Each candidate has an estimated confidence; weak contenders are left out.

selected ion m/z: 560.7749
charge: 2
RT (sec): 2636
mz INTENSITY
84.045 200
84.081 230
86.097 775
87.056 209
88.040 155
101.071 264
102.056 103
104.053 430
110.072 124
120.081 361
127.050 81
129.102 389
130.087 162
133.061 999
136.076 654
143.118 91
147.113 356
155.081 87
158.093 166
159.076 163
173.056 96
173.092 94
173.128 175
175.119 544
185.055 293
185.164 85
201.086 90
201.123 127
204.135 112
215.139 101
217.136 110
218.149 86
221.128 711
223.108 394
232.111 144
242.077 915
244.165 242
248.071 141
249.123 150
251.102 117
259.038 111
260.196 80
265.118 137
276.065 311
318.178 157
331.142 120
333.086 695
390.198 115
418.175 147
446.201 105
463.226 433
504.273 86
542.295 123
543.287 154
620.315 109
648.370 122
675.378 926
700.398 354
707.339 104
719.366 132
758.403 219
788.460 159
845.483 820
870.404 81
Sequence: DC[Carbamidomethyl]GLLVNSSR [confident, 99%]
Theoretical neutral mass: 1119.5343 Da | Precursor mass error: +0.9 ppm | Cleavages seen: 5 of 9 | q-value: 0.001 | Stretches of unproven order: D1-C2, L5-V6, N7-S9
Peaks accounted for: imm L/I = 86.097 | imm N = 87.056 | a1 = 88.040 | y1-17 = 158.093 | y1 = 175.119 | a2 = 248.071 | b2 = 276.065 | internal C[Carbamidomethyl]GL = 331.142 | b3 = 333.086 | y4-17 = 446.201 | y4 = 463.226 | y6 = 675.378 | y7 = 788.460 | y8 = 845.483

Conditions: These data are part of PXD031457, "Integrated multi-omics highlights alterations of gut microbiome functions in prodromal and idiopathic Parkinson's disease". Fecal proteins reduced (DTT), alkylated (iodoacetamide), SP3 bead clean-up, trypsin digestion, two peptide elution fractions; nanoLC on Acclaim PepMap C18 coupled via TriVersa NanoMate to Q Exactive HF, full MS 350-1550 m/z at 120,000 resolution, label-free. The sample: organism: human gut metagenome; material: feces. The protein sample was treated with trypsin for digestion. The experiment used Q Exactive HF as its mass spectrometer.